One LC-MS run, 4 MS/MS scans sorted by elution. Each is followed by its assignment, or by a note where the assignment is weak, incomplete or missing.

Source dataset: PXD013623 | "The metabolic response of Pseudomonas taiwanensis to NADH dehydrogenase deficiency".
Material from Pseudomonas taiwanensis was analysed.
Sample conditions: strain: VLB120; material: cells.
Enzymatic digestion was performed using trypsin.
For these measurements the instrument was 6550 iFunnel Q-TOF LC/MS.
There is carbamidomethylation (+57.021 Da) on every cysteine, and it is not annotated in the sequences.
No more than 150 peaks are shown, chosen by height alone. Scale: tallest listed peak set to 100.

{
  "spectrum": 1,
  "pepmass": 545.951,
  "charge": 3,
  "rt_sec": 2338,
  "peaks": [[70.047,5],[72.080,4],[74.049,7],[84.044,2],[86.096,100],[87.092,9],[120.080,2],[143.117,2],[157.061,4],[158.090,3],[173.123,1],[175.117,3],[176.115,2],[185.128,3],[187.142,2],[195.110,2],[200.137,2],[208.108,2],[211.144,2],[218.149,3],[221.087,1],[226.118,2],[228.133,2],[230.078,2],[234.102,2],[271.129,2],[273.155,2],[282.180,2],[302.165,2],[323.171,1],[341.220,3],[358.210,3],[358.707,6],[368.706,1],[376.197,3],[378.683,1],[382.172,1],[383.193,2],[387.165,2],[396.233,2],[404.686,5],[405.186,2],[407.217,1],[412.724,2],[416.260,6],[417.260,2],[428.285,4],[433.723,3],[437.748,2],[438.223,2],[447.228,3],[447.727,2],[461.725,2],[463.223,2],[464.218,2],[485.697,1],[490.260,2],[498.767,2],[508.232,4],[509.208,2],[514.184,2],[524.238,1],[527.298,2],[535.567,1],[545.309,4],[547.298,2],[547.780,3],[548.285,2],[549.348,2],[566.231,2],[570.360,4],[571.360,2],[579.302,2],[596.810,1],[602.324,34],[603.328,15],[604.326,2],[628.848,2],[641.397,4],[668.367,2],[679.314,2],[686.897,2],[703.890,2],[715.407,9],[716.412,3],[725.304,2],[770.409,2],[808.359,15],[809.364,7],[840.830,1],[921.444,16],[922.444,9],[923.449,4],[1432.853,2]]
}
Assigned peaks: y1+ +R 175.117 | y3+ +QL 416.260 | y4++ +E 273.155 | y5+ +G 602.324 | y6+ +I 715.407 | y6++ 358.210 | y12++ 668.367 | y13++ +A 703.890 | b2+ +N(+0.98)N 230.078 | b5+ +AAH 509.208 | b6+ +G 566.231 | b7+ +I 679.314 | b8+ +E 808.359 | b8++ 404.686 | b9+ +I 921.444 | y1-NH3+ 158.090 | y4-H2O+ 527.298 | immonium E-H2O 84.044 | immonium L/I 86.096 | b8++ iso1 405.186 | y3+ iso1 417.260 | y5+ iso1 603.328 | y5+ iso2 604.326 | y6+ iso1 716.412 | b8+ iso1 809.364 | b9+ iso1 922.444 | b9+ iso2 923.449
Assignment: N(+0.98)NAAHGIEIIGEQLR
Match confidence: more likely than not
Other contenders: NN(+0.98)AAHGIEIIGEQLR [less likely]
Same sequence; the site is what is uncertain.

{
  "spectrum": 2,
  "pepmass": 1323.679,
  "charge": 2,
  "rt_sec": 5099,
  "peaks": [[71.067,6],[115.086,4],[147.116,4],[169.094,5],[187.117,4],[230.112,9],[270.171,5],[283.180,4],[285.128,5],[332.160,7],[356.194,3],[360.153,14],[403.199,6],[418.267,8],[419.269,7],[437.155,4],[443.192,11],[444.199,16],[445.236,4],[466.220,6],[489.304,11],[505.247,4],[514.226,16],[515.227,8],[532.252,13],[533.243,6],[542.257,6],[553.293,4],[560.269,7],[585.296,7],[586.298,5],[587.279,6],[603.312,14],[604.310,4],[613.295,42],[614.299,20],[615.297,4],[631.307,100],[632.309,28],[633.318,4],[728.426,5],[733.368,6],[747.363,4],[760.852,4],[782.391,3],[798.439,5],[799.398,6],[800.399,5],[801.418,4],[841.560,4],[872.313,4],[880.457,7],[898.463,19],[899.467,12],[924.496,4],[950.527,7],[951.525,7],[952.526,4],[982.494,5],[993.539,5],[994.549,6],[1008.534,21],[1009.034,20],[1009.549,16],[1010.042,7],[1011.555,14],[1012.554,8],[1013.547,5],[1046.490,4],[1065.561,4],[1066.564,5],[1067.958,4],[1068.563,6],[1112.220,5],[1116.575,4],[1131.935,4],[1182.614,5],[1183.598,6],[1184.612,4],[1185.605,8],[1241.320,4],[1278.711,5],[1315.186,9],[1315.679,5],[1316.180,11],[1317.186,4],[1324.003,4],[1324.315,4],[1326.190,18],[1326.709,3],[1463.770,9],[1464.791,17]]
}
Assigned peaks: y1+ +K 147.116 | y4+ +SAI 418.267 | y5+ +A 489.304 | y9+ 950.527 | y10+ +D 1065.561 | y14+ 1463.770 | y18++ 924.496 | y20++ +PA 1008.534 | b2+ +AP 169.094 | b6+ 631.307 | b8+ +PA 799.398 | b9+ +V 898.463 | b10+ +L 1011.555 | b11+ +G 1068.563 | b12+ +N(+0.98) 1183.598 | b5-H2O+ 514.226 | b6-H2O+ 613.295 | b9-H2O+ 880.457 | b10-H2O+ 993.539 | a6+ 603.312 | parent-NH3++ 1315.186 | internal ASA 230.112 | internal PDF 360.153 | internal PDFTV 560.269 | b5-H2O+ iso1 515.227 | a6+ iso1 604.310 | b6-H2O+ iso1 614.299 | b6-H2O+ iso2 615.297 | b6+ iso1 632.309 | b6+ iso2 633.318 | b8+ iso1 800.399 | b9+ iso1 899.467 | y9+ iso1 951.525 | y9+ iso2 952.526 | b10-H2O+ iso1 994.549 | y20++ iso1 1009.034 | b10+ iso1 1012.554 | parent-NH3++ iso1 1315.679 | parent-NH3++ iso2 1316.180
Assignment: APDFTVPAVLGN(+0.98)GEIVDSFNLASAIK
Match confidence: more likely than not
Other contenders: PADFTVPAVLGN(+0.98)GEIVDSFNLASAIK [less likely]
The peaks leave doubt about the order of one residue pair.

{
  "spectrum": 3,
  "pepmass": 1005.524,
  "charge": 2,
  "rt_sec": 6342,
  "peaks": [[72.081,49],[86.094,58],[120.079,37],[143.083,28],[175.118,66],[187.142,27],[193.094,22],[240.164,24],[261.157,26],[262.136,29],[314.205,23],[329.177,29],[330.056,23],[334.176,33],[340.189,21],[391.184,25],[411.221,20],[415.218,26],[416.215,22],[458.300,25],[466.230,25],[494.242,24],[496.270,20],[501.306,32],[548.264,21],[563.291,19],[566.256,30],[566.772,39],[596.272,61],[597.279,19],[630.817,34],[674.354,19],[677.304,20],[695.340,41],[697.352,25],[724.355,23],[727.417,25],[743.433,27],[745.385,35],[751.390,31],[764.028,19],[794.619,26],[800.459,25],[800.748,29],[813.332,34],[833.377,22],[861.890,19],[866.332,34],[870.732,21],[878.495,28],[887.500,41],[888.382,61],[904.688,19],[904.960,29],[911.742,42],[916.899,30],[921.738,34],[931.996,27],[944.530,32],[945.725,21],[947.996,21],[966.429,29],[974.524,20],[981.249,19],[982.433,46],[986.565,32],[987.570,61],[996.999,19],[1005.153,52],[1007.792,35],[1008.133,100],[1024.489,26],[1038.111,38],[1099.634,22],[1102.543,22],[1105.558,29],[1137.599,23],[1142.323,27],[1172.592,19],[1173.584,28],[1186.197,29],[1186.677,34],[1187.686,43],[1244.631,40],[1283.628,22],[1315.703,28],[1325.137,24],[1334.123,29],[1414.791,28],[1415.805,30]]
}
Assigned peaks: y1+ +R 175.118 | y4+ +ALV 458.300 | y7+ +AVD 743.433 | y8+ +G 800.459 | y9+ +S 887.500 | y10+ +V 986.565 | y11+ +L 1099.634 | y12+ +S 1186.677 | y13+ +E 1315.703 | y14+ +V 1414.791 | y18++ 931.996 | b5+ 596.272 | b6+ +V 695.340 | b9+ +ESL 1024.489 | b10-H2O+ 1105.558 | parent-NH3++ 996.999 | internal SFV 334.176 | internal VVES 415.218 | immonium V 72.081 | immonium L/I 86.094 | immonium F 120.079 | b5+ iso1 597.279 | y12+ iso1 1187.686 | y14+ iso1 1415.805
Assignment: FN(+0.98)SFVVESLVSGAVDALVR
Match confidence: highly likely
Mods: deamidation on N2; Intensity explained: 30%

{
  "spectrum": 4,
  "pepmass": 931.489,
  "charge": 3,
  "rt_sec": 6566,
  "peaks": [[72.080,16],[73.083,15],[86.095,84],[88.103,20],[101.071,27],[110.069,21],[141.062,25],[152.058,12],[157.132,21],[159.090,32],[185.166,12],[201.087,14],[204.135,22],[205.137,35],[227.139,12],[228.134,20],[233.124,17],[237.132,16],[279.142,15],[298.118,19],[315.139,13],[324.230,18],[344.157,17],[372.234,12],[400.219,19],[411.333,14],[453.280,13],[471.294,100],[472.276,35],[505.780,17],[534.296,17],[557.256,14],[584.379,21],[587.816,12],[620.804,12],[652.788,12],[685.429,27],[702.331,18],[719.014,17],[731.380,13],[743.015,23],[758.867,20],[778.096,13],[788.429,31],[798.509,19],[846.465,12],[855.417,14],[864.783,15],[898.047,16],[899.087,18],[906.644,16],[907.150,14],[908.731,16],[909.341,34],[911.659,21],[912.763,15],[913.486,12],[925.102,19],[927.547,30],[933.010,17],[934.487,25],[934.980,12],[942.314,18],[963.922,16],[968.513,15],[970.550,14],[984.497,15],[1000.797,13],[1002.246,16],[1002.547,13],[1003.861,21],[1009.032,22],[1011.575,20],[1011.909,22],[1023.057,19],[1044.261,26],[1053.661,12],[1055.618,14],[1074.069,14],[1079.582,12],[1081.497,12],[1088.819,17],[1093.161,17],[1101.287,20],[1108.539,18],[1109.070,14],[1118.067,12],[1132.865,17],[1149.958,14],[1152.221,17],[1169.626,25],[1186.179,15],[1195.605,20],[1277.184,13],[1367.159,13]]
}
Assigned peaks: y2+ +GK 204.135 | y5+ +PGI 471.294 | y6+ +L 584.379 | y7+ +T 685.429 | y8+ +I 798.509 | y9+ +E 927.547 | y11+ +GA 1055.618 | b5+ 557.256 | b8+ +LGQ 855.417 | b9+ +I 968.513 | internal GIG 228.134 | immonium V 72.080 | immonium L/I 86.095 | immonium Q 101.071
Assignment: N(+0.98)ALEQLGQIVADQLENGAEITLPGIGK
Match confidence: more likely than not
Other contenders: NALEQ(+0.98)LGQIVADQLENGAEITLPGIGK [less likely]
Same sequence; the site is what is uncertain.